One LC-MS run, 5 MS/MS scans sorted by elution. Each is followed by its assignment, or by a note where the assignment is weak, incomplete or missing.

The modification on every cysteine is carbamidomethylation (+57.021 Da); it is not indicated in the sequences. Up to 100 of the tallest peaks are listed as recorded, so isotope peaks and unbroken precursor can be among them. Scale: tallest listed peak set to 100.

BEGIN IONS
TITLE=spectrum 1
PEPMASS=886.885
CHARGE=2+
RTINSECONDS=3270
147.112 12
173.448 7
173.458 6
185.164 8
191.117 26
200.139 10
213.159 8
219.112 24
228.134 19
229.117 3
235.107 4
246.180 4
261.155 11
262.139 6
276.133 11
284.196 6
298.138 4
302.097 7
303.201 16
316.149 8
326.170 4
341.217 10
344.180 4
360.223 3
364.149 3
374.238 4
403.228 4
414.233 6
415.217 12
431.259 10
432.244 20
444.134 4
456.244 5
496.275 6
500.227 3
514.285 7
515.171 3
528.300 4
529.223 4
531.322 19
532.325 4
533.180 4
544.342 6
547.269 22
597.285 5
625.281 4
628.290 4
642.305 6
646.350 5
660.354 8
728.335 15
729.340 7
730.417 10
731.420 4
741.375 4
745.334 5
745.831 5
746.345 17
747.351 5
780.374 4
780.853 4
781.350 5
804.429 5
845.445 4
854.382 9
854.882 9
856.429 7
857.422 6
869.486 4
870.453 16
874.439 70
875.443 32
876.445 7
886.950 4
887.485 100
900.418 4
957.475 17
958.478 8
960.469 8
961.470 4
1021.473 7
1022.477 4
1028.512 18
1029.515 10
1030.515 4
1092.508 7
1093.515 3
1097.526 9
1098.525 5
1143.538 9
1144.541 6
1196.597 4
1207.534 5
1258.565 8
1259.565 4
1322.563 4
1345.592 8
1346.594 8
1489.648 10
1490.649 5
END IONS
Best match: FAGSSDDAM[+15.9949]PMDRIDK picked at isotope +1
Conf.: 0.99
Chemical formula: C72H114N20O28S2
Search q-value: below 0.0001
Identified fragments: {"147.11": "y1", "191.12": "a2", "219.11": "b2", "262.14": "y2", "276.13": "b3", "302.10": "internal-DDA", "500.23": "internal-PMDR", "531.32": "y4", "532.33": "y4 13C", "646.35": "y5", "728.34": "internal-PMDRID", "729.34": "internal-PMDRID 13C", "854.38": "prec-64^2", "854.88": "prec-64^2 13C", "856.43": "y7-18", "874.44": "y7", "875.44": "y7 13C", "876.45": "y7 13C2", "957.48": "y8-64", "958.48": "y8-64 13C", "1021.47": "y8", "1022.48": "y8 13C", "1028.51": "y9-64", "1029.52": "y9-64 13C", "1030.52": "y9-64 13C2", "1092.51": "y9", "1093.52": "y9 13C", "1143.54": "y10-64", "1144.54": "y10-64 13C", "1207.53": "y10", "1258.57": "y11-64", "1259.57": "y11-64 13C", "1322.56": "y11", "1345.59": "y12-64", "1346.59": "y12-64 13C", "1489.65": "y14-64", "1490.65": "y14-64 13C"}

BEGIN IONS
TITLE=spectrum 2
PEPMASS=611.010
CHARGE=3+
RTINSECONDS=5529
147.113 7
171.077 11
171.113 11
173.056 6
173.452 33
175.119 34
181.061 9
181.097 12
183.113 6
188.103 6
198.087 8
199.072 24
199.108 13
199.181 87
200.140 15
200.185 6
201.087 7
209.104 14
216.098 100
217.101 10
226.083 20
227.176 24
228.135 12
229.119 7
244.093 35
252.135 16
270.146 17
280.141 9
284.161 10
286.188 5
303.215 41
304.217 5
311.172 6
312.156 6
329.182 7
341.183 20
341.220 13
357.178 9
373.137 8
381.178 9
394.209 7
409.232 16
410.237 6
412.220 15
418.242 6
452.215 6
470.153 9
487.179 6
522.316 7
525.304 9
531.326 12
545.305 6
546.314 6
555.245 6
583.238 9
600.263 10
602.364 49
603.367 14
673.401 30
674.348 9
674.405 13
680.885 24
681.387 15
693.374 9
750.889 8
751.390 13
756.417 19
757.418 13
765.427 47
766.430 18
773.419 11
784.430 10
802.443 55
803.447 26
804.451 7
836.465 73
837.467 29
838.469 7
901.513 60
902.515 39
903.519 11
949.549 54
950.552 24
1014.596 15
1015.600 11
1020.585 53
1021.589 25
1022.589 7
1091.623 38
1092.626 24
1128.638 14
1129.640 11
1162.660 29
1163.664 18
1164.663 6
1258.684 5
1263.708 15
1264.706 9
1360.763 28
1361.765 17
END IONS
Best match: LNIEEM[+15.9949]KVLAQEIRK picked at isotope +1
Conf.: 0.40
Alternatives: TSISEISRIGRATQGVR (confidence 0.05)
More than one sequence is compatible with the scan.
Identified fragments, assuming the first: {"147.11": "y1", "200.14": "a2", "228.14": "b2", "286.19": "y2-17", "303.22": "y2", "304.22": "y2 13C", "341.22": "b3", "673.40": "y5", "674.41": "y5 13C", "680.89": "y11^2", "681.39": "y11^2 13C", "1022.59": "b9-64", "1360.76": "y11", "1361.77": "y11 13C"}

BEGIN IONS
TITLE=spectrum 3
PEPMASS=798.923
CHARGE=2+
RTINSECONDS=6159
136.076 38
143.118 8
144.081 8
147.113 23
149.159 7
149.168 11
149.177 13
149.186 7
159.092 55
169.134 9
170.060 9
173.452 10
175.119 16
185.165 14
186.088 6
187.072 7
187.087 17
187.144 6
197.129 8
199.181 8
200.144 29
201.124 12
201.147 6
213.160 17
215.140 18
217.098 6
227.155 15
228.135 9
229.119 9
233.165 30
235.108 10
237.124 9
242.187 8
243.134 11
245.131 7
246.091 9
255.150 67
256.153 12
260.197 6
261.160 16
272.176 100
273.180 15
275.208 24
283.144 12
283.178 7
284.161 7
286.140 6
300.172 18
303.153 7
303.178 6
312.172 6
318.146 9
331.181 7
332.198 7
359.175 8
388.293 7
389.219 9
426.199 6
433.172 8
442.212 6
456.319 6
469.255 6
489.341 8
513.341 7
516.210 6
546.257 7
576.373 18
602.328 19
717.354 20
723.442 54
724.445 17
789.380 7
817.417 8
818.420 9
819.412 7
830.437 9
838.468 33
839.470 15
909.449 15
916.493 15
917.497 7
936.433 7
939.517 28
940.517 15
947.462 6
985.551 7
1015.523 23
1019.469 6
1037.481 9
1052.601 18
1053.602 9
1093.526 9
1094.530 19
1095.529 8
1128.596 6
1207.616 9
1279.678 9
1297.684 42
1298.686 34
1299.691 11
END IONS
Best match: WLGGMLTN[+0.9840]FSTIKK
Conf.: 0.99
Chemical formula: C74H117N17O20S
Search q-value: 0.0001
Identified fragments: {"147.11": "y1", "159.09": "imm. W", "228.14": "internal-LGG", "246.09": "internal-GGM", "272.18": "a2", "273.18": "a2 13C", "275.21": "y2", "300.17": "b2", "359.18": "internal-LGGM", "388.29": "y3", "489.34": "y4", "576.37": "y5", "723.44": "y6", "724.45": "y6 13C", "838.47": "y7", "839.47": "y7 13C", "939.52": "y8", "940.52": "y8 13C", "1052.60": "y9", "1053.60": "y9 13C", "1279.68": "y12-18", "1297.68": "y12", "1298.69": "y12 13C", "1299.69": "y12 13C2"}

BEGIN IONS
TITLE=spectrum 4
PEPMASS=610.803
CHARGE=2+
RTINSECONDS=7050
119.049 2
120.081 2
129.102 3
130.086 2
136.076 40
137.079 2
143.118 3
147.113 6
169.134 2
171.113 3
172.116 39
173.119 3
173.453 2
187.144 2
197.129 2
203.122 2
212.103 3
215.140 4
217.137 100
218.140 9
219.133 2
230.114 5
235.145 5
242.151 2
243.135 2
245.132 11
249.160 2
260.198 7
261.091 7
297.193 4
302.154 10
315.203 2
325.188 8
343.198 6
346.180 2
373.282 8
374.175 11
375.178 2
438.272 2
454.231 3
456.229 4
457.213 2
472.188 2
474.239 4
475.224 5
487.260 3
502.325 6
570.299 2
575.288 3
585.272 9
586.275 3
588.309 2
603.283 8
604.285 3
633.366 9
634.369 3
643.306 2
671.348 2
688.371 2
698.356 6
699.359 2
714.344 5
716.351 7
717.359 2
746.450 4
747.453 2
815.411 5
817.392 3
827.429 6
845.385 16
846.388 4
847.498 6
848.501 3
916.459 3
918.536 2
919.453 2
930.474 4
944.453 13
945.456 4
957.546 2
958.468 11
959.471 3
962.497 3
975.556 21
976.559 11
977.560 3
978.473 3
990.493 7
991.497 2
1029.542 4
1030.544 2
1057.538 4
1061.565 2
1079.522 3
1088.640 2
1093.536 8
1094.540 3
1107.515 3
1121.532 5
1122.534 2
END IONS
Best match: not identified

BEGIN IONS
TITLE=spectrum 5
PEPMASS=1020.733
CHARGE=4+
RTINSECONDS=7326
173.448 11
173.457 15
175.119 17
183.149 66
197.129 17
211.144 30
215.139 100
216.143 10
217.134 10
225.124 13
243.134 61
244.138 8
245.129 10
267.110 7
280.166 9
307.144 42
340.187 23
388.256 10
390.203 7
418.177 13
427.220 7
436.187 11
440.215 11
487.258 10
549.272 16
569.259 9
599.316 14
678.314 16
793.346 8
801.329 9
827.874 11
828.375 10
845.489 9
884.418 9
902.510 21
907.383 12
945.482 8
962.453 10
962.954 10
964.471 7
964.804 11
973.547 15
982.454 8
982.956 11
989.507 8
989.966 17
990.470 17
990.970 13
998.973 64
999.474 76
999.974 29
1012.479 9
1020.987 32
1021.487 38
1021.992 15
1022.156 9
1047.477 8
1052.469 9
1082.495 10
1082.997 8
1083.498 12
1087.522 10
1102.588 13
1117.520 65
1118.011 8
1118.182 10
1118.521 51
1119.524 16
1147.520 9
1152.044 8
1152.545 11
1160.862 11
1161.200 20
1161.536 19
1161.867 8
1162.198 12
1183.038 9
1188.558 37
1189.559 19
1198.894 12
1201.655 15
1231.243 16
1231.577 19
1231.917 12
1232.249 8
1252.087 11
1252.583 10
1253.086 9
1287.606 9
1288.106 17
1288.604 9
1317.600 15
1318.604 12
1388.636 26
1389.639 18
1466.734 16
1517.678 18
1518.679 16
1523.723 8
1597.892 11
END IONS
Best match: EIFPIESSN[+0.9840]GDVRLEYIGYELHEAEAPLNDELECK
Conf.: 0.70
Alternatives: EIFPIESSNGDVRLEYIGYELHEAEAPLNDELECK picked at isotope +1 (confidence 0.10); EIFPIESSNGDVR[+0.9840]LEYIGYELHEAEAPLNDELECK (confidence 0.10)
Identified fragments, assuming the first: {"215.14": "a2", "216.14": "a2 13C", "225.12": "b2-18", "243.13": "b2", "244.14": "b2 13C", "307.14": "y2", "340.19": "internal-PIE", "390.20": "b3", "418.18": "y3-18", "427.22": "internal-PIES", "436.19": "y3", "440.22": "internal-PLND", "487.26": "b4", "549.27": "y4", "569.26": "internal-PLNDE", "678.31": "y5", "793.35": "y6", "827.87": "y14^2", "828.38": "y14^2 13C", "884.42": "y15^2", "907.38": "y7", "1117.52": "y9", "1118.52": "y9 13C", "1119.52": "y9 13C2", "1160.86": "y30^3", "1161.20": "y30^3 13C", "1161.54": "y30^3 13C2", "1161.87": "y30^3 13C3", "1188.56": "y10", "1189.56": "y10 13C", "1317.60": "y11", "1318.60": "y11 13C", "1388.64": "y12", "1389.64": "y12 13C", "1517.68": "y13", "1518.68": "y13 13C"}

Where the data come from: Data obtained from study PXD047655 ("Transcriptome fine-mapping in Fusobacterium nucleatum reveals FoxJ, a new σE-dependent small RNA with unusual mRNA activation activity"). Source species: Fusobacterium nucleatum subsp. nucleatum ATCC 23726. The sample: strain: ATCC 23726; material: cells; genome: NZ_CP028109.1. Digestion was done with trypsin. Recorded with HCD fragmentation (instrument: Orbitrap Fusion).